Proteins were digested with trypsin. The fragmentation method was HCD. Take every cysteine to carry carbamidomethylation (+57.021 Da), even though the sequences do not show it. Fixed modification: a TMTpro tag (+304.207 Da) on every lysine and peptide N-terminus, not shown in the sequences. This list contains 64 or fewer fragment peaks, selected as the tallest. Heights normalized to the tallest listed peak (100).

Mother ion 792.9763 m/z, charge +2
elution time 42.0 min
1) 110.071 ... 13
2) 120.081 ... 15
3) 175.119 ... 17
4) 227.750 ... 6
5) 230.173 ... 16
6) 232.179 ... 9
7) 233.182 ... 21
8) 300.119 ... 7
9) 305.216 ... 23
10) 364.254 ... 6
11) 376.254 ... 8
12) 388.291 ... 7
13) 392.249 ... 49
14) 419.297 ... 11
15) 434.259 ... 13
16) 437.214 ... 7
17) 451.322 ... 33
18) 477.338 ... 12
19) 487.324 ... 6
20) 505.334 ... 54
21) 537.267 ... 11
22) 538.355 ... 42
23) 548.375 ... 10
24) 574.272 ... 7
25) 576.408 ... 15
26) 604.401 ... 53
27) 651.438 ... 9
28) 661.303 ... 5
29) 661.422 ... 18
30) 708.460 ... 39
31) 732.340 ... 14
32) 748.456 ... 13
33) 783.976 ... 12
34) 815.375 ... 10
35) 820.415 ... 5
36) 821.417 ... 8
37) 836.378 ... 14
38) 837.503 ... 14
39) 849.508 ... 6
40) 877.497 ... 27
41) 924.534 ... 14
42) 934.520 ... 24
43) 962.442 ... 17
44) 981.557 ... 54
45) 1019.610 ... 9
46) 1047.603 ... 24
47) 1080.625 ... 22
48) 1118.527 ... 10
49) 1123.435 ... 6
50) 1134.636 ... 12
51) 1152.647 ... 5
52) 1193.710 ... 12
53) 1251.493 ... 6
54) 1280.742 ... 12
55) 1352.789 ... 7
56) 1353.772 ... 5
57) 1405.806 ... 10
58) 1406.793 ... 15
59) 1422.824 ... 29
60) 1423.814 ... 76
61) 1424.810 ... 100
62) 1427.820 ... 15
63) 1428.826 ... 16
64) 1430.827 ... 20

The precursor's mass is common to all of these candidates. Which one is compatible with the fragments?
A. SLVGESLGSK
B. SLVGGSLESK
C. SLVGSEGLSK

Candidate C, SLVGSEGLSK. b and y ion matches: 14 for A, 13 for B and 18 for C.

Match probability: 0.99
Peak identities: 305.22 whole tag, 364.25 a1, 392.25 b1, 451.32 y1, 477.34 a2, 487.32 b2-H2O, 505.33 b2, 538.36 y2, 576.41 a3, 604.40 b3, 651.44 y3, 661.42 b4, 708.46 y4, 748.46 b5, 783.98 p-H2O++, 837.50 y5, 849.51 a6, 877.50 b6, 924.53 y6, 934.52 b7, 981.56 y7, 1019.61 a8, 1047.60 b8, 1080.63 y8, 1134.64 b9, 1193.71 y9